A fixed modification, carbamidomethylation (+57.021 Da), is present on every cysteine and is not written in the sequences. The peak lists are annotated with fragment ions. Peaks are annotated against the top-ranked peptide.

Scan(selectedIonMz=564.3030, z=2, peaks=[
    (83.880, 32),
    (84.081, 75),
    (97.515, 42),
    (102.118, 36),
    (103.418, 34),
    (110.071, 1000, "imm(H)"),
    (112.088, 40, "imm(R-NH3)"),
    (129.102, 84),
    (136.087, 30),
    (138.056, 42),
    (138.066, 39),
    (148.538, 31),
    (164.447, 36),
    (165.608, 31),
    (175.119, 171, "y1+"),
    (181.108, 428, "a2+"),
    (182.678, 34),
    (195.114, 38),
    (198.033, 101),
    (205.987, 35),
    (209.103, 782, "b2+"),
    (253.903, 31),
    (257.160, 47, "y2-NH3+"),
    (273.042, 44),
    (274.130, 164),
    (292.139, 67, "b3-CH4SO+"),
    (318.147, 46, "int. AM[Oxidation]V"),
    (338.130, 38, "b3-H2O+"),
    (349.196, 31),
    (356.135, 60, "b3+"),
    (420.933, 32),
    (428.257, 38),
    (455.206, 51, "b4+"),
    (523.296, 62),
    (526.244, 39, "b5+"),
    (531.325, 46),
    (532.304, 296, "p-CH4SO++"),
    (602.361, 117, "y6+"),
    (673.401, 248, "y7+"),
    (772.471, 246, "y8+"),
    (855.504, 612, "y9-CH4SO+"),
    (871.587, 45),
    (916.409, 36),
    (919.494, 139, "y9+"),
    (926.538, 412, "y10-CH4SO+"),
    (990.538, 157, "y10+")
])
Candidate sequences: {"HAM[Oxidation]VASGALVR": 0.99}
Formula: C47H82N16O14S; Calculated monoisotopic mass: 1126.5917 Da; Explained intensity: 80%; Bond coverage: 6 of 10; Measured neutral mass: 1126.591 Da; Order taken from the database: S6-V10

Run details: Source species: Brassica oleracea var. botrytis. Instrument for these spectra: Q Exactive.